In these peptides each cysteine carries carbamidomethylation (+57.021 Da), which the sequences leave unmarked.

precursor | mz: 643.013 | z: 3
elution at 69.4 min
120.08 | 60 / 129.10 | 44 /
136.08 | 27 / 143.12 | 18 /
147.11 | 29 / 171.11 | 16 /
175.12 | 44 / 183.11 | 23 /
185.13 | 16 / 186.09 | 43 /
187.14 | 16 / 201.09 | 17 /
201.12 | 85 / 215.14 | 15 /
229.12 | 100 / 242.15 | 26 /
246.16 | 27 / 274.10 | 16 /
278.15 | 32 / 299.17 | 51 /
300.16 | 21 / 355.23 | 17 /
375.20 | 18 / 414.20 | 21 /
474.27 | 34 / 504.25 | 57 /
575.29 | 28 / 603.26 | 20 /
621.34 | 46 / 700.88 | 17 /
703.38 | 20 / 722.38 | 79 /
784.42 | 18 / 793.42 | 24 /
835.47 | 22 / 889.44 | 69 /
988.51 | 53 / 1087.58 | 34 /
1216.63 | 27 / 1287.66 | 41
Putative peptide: IDLGQIAEVVGEKAPEMK
Posterior probability: 99%
Also possible: none close
Modifications: none
Elemental formula: C84H143N21O28S
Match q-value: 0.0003
Observed mass: 1926.017 Da
Order taken from the database: I1-D2, G4-Q5, G11-E12, P15-E16
Labelled peaks: 129.10 (y1-18) | 143.12 (LG-28 internal) | 147.11 (y1) | 171.11 (LG internal) | 185.13 (IA internal) | 186.09 (GQ internal) | 201.09 (AE internal) | 201.12 (a2) | 229.12 (b2) | 242.15 (QI internal) | 278.15 (y2) | 299.17 (LGQ internal) | 300.16 (AEV internal) | 414.20 (DLGQ internal) | 504.25 (y4) | 575.29 (y5) | 700.88 (y13^2) | 703.38 (y6) | 784.42 (y15-18^2) | 793.42 (y15^2) | 889.44 (y8) | 988.51 (y9) | 1087.58 (y10) | 1216.63 (y11) | 1287.66 (y12)

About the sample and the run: Enzymatic digestion was performed using trypsin. Tandem mass spectra were obtained on Orbitrap Exploris 480 by means of HCD fragmentation.